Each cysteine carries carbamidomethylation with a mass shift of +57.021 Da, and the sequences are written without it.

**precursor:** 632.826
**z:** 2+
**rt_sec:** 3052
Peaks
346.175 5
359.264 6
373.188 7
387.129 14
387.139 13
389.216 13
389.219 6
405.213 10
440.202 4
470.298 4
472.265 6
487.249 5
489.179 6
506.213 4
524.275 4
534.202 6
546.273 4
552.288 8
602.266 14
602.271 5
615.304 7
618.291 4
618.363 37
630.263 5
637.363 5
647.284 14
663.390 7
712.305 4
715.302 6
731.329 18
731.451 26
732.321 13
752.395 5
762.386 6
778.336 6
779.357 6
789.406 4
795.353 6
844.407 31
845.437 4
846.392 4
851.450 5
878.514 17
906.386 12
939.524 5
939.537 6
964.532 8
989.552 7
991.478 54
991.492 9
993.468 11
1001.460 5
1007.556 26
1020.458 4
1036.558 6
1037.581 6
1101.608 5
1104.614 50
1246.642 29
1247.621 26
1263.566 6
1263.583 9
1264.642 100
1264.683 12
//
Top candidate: CPEFLMQLVK
Probability correct: 0.99
Other candidates: none
Monoisotopic mass: 1263.6356 Da; Share of listed intensity explained: 44%; Cleavages seen: 7 of 9; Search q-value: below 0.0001; Measured neutral mass: 1263.637 Da; Order taken from the database: L8-K10
Peak assignments: 359.26 = y3 | 373.19 = internal LMQ | 387.13 = b3 | 470.30 = y4-NH3 | 534.20 = b4 | 618.29 = internal PEFLM | 618.36 = y5 | 647.28 = b5 | 731.45 = y6 | 778.34 = b6 | 878.51 = y7 | 906.39 = b7 | 989.55 = y8-H2O | 1001.46 = b8-H2O | 1007.56 = y8 | 1104.61 = y9 | 1264.64 = precursor

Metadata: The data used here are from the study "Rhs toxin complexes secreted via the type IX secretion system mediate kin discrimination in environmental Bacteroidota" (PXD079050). organism=Chryseobacterium nematophagum. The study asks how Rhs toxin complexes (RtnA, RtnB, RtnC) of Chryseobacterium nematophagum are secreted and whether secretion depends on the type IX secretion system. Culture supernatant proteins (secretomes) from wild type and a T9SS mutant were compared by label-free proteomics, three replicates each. Sample details: material: culture supernatant (secreted proteins); time: overnight culture; extract: TCA precipitation. Peptides were generated by digestion with trypsin. Recorded on timsTOF HT.